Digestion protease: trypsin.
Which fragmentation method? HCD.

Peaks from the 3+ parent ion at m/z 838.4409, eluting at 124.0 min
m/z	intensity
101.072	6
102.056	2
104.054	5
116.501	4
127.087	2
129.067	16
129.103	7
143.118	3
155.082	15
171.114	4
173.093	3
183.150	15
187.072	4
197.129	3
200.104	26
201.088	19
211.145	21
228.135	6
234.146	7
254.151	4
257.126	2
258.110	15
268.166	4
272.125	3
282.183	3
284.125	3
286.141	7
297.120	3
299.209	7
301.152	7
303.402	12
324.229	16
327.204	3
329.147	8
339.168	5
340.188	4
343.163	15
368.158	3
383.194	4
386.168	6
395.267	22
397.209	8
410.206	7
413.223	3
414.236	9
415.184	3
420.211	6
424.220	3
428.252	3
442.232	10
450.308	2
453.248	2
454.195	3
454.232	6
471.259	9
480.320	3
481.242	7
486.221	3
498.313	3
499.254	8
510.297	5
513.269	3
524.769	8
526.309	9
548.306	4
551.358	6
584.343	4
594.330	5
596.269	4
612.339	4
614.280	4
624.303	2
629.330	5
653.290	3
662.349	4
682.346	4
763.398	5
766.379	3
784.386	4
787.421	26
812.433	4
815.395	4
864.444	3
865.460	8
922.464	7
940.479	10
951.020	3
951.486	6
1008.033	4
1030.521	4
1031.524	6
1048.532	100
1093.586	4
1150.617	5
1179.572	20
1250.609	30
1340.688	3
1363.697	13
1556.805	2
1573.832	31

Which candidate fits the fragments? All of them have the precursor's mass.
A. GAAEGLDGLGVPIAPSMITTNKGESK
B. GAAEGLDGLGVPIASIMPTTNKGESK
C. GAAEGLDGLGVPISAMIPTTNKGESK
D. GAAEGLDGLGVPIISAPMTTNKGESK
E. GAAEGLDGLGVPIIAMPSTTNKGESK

Select E (GAAEGLDGLGVPIIAMPSTTNKGESK). Matched b and y ions per candidate: 21 for A, 22 for B, 22 for C, 22 for D and 26 for E.

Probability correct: 99%
Identified fragments:
y10	1048.532
y15	1573.832
y12	1250.609
b3	200.104
y15++	787.421
internal PIIA	395.267
internal PI	211.145
y11	1179.572
internal AE	201.088
internal PII	324.229
b2	129.067
internal PI-CO	183.150
internal AEG	258.110
internal GLDG	343.163
y13	1363.697
b11	940.479
internal PIIAM	526.309
a6	471.259
y17++	865.460
b4	329.147
y10++	524.769
b6	499.254
b11-H2O	922.464
y2	234.146
internal GLD	286.141
y1-H2O	129.103
a4	301.152
b6-H2O	481.242
b5	386.168
y9	951.486
internal GLG	228.135
a2	101.072
y4	420.211
b13	1150.617
internal PSTTNK	629.330
imm M	104.054
y7	763.398
internal GL	171.114
b7	614.280
y10-H2O	1030.521
b9	784.386
internal GVP	254.151
y13++	682.346
y6	662.349
y5	548.306
y20++	1008.033
internal EG	187.072
b7-H2O	596.269
y8	864.444
internal AAE	272.125
internal GLGV	327.204
internal VP	197.129
y3-H2O++	173.093
internal IAMP	413.223
internal EGLD	415.184
internal GL-CO	143.118
b8-H2O	653.290
b5-H2O	368.158
b9-H2O	766.379
imm E	102.056
y15-NH3	1556.805